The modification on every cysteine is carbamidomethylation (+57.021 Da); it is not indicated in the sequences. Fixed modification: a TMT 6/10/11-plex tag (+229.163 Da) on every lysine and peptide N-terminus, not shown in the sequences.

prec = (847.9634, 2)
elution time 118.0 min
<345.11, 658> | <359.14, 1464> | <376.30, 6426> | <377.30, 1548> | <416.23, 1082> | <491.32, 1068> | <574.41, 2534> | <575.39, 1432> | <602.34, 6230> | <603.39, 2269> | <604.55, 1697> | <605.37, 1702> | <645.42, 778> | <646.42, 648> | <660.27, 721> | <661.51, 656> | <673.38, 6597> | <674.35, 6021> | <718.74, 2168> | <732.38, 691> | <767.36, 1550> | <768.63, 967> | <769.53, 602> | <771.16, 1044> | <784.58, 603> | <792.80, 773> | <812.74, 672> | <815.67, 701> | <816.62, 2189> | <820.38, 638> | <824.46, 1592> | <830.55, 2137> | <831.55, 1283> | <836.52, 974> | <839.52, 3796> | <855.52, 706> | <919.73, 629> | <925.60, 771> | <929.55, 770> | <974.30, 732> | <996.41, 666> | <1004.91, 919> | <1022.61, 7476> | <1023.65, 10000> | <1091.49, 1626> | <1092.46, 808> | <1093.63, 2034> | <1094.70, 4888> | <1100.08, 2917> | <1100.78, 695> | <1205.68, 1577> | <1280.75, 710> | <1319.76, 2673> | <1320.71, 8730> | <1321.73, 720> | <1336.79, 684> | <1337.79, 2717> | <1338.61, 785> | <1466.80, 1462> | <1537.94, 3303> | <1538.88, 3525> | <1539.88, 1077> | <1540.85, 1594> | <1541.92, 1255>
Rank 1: EGWAPASYIDK
Posterior probability: 99%
Error: +2.4 ppm | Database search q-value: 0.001
Explained peaks:
<345.11, 658> [n/a] | <359.14, 1464> [b1] | <376.30, 6426> [y1] | <377.30, 1548> [y1 isotope] | <416.23, 1082> [b2] | <491.32, 1068> [y2] | <574.41, 2534> [a3] | <575.39, 1432> [n/a] | <602.34, 6230> [b3] | <603.39, 2269> [b3 isotope] | <604.55, 1697> [n/a] | <605.37, 1702> [n/a] | <645.42, 778> [a4] | <646.42, 648> [n/a] | <660.27, 721> [n/a] | <661.51, 656> [n/a] | <673.38, 6597> [b4] | <674.35, 6021> [n/a] | <718.74, 2168> [n/a] | <732.38, 691> [n/a] | <767.36, 1550> [y4] | <768.63, 967> [n/a] | <769.53, 602> [n/a] | <771.16, 1044> [n/a] | <784.58, 603> [n/a] | <792.80, 773> [n/a] | <812.74, 672> [n/a] | <815.67, 701> [n/a] | <816.62, 2189> [n/a] | <820.38, 638> [n/a] | <824.46, 1592> [n/a] | <830.55, 2137> [n/a] | <831.55, 1283> [n/a] | <836.52, 974> [y5-H2O] | <839.52, 3796> [n/a] | <855.52, 706> [n/a] | <919.73, 629> [n/a] | <925.60, 771> [y6] | <929.55, 770> [n/a] | <974.30, 732> [n/a] | <996.41, 666> [n/a] | <1004.91, 919> [n/a] | <1022.61, 7476> [y7] | <1023.65, 10000> [n/a] | <1091.49, 1626> [b8] | <1092.46, 808> [b8 isotope] | <1093.63, 2034> [y8] | <1094.70, 4888> [n/a] | <1100.08, 2917> [n/a] | <1100.78, 695> [n/a] | <1205.68, 1577> [n/a] | <1280.75, 710> [n/a] | <1319.76, 2673> [b10] | <1320.71, 8730> [n/a] | <1321.73, 720> [n/a] | <1336.79, 684> [y10] | <1337.79, 2717> [n/a] | <1338.61, 785> [n/a] | <1466.80, 1462> [n/a] | <1537.94, 3303> [n/a] | <1538.88, 3525> [n/a] | <1539.88, 1077> [n/a] | <1540.85, 1594> [n/a] | <1541.92, 1255> [n/a]

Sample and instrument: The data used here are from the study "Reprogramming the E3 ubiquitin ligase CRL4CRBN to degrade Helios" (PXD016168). Sample: Homo sapiens. The sample: run type: fraction series; strain: Jurkat; material: cells; health: T-cell acute lymphoblastic leukemia cell line; time: 4 hours; tmt channels: vehicle (DMSO) x3, ALV1 1 µM, ALV2 1 µM; fraction: 10. Proteins were proteolysed with trypsin. Spectra were recorded on Orbitrap Fusion Lumos using CID fragmentation. MS2 resolution: low (0.5 m/z tolerance).